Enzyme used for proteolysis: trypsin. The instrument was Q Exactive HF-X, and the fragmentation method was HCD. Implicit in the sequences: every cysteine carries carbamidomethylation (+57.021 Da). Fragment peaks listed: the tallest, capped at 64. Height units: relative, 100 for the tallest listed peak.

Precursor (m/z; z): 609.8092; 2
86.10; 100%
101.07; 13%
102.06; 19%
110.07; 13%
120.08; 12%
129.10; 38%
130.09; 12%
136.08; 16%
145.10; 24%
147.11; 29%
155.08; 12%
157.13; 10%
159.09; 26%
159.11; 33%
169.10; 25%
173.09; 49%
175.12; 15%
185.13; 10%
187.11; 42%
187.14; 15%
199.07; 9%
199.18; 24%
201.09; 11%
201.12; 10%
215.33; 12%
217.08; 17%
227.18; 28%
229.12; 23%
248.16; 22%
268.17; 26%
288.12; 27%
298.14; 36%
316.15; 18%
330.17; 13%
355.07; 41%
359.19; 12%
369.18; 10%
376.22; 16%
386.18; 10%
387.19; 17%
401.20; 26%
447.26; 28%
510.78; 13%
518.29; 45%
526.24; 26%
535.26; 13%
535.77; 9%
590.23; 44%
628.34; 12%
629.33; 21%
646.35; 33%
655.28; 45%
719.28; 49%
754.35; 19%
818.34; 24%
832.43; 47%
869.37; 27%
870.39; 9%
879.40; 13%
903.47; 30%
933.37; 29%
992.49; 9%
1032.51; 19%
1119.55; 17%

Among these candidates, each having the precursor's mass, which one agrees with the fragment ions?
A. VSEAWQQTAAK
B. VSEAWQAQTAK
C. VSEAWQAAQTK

Answer: C

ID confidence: confident, 99%
Peak assignments:
147.11: y1
248.16: y2
376.22: y3
447.26: y4
518.29: y5
646.35: y6
832.43: y7
903.47: y8
1032.51: y9
1119.55: y10
187.11: b2
316.15: b3
387.19: b4
129.10: y1-H2O
130.09: y1-NH3
359.19: y3-NH3
628.34: y6-H2O
629.33: y6-NH3
169.10: b2-H2O
298.14: b3-H2O
369.18: b4-H2O
754.35: b7-H2O
159.11: a2
288.12: internal SEA
386.18: internal AWQ
101.07: imm(Q)
102.06: imm(E)
159.09: imm(W)